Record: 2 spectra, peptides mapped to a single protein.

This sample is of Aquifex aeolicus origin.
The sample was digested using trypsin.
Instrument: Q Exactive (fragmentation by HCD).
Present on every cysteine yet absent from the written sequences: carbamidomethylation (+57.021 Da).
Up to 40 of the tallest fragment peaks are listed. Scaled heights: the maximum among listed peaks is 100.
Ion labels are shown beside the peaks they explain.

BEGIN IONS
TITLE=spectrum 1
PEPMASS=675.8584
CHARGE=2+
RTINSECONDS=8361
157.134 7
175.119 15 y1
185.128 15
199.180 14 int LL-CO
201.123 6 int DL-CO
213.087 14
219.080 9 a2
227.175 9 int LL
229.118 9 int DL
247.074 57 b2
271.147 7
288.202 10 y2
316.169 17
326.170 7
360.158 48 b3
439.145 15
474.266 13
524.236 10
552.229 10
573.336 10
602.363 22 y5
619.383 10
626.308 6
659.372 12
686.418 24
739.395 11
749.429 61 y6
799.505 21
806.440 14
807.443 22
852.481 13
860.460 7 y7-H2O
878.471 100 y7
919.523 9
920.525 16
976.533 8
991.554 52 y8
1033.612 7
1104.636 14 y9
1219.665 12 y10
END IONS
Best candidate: MDLLEFSNIIR (firm)

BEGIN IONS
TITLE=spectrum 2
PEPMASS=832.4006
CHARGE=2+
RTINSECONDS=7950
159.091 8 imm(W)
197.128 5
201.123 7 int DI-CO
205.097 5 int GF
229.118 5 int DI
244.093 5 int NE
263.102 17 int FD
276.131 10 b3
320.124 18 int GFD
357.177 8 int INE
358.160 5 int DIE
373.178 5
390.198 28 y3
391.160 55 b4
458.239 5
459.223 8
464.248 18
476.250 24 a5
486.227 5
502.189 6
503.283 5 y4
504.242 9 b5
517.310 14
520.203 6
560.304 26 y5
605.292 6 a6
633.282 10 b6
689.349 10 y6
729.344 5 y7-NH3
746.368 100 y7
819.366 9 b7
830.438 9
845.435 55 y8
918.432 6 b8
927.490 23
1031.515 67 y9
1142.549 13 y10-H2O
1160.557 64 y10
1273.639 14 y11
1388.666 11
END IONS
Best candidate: AGFDIEWVGEGINEK (firm)

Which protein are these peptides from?
GDP-mannose 4,6-dehydratase (rfbD, O67175).

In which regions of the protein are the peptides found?
MDLLEFSNIIR (59-69), AGFDIEWVGEGINEK (264-278).

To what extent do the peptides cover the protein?
Coverage by residue: 26 of 345 (8%).